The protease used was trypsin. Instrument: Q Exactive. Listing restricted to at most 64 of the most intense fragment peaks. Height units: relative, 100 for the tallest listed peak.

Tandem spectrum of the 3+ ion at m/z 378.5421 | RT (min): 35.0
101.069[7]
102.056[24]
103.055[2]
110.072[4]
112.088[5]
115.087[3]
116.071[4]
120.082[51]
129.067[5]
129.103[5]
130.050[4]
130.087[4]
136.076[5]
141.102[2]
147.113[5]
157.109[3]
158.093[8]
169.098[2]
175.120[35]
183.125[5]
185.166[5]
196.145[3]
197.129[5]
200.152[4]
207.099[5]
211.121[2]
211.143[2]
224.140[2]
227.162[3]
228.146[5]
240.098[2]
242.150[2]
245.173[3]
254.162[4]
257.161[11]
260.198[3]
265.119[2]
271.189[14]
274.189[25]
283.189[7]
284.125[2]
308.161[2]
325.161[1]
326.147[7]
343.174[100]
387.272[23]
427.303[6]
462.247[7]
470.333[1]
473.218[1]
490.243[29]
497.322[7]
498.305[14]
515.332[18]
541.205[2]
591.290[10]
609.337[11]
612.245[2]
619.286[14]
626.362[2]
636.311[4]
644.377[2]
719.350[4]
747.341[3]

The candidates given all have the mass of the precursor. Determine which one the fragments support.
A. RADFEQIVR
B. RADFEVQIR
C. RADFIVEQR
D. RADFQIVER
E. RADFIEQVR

It's A: RADFEQIVR.

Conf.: secure, 99%
Annotated peaks:
y1 175.120
y2 274.189
y3 387.272
y4 515.332
y5 644.377
b2 228.146
b3 343.174
b4 490.243
b5 619.286
b6 747.341
y1-H2O 157.109
y1-NH3 158.093
y2-NH3 257.161
y4-H2O 497.322
y4-NH3 498.305
y5-H2O 626.362
b2-NH3 211.121
b3-H2O 325.161
b3-NH3 326.147
b4-NH3 473.218
a2 200.152
a4 462.247
a5 591.290
a6 719.350
QI internal 242.150
imm E 102.056
imm R-NH3 112.088
imm F 120.082